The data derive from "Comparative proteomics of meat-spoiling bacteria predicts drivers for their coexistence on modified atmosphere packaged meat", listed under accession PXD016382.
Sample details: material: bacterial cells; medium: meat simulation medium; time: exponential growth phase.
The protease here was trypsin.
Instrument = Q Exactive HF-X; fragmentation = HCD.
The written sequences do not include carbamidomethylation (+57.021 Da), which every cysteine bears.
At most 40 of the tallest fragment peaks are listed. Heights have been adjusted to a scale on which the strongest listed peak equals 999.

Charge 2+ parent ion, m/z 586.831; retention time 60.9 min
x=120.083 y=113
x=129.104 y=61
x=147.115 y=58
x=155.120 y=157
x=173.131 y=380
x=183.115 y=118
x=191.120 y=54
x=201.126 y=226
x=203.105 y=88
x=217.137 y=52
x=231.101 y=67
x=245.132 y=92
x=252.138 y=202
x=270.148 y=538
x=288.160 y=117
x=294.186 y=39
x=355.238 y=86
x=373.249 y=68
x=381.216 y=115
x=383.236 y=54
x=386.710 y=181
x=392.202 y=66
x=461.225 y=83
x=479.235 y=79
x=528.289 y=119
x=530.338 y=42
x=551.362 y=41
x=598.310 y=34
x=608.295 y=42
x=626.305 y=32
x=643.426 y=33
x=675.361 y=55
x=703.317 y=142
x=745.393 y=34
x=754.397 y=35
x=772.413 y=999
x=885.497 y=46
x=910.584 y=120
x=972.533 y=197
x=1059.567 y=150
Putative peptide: LSSIPFFSFK
Match confidence: 99%
Mods: none
Elemental formula: C59H85N11O14
Calculated monoisotopic mass: 1171.6277 Da
Share of listed intensity explained: 75%
Organism: Carnobacterium divergens
Fragment ions: {"y1": 147.115, "y2": 294.186, "y3": 381.216, "y4": 528.289, "y5": 675.361, "y6": 772.413, "y6++": 386.710, "y7": 885.497, "y8": 972.533, "y9": 1059.567, "b2": 201.126, "b3": 288.160, "y1-H2O": 129.104, "y6-H2O": 754.397, "b2-H2O": 183.115, "b3-H2O": 270.148, "b4-H2O": 383.236, "a2": 173.131, "internal-PF-CO": 217.137, "internal-PF": 245.132, "internal-PFF": 392.202, "internal-PFFS": 479.235, "internal-PFFSF": 626.305, "imm(F)": 120.083}